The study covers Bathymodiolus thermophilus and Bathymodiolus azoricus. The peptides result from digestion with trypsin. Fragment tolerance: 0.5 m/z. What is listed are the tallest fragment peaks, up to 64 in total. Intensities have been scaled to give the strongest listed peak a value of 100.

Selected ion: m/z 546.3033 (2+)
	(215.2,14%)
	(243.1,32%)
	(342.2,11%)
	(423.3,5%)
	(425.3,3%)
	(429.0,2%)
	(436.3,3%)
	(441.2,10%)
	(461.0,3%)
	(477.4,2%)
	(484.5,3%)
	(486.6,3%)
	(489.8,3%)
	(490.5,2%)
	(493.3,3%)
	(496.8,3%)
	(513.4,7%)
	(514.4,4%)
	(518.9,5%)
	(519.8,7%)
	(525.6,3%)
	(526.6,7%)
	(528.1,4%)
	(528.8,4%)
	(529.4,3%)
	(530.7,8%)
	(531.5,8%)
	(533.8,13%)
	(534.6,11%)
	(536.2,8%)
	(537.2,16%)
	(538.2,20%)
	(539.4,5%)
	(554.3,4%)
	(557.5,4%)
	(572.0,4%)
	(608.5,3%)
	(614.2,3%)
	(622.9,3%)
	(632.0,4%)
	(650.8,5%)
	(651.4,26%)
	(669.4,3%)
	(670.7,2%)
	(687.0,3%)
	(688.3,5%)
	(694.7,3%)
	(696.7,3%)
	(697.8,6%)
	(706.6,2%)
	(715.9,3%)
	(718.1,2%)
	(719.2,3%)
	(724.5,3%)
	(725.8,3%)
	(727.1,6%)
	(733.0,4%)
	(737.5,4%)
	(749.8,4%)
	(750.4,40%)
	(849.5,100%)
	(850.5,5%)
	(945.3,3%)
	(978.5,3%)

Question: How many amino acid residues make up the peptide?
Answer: 9 residues long.

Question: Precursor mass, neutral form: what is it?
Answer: It is 1090.592 Da, since (m/z − 1.00728) × 2 gives that value.

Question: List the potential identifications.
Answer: IEVVLDFEK
P(correct): 99%

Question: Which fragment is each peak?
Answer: 215.2: a2 | 243.1: b2 | 342.2: b3 | 441.2: b4 | 537.2: prec-H2O++ | 538.2: y4 | 554.3: b5 | 651.4: y5 or b6-H2O | 669.4: b6 | 750.4: y6 | 849.5: y7 | 850.5: y7 M+1 | 978.5: y8

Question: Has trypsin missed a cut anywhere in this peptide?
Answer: Missed sites: 0.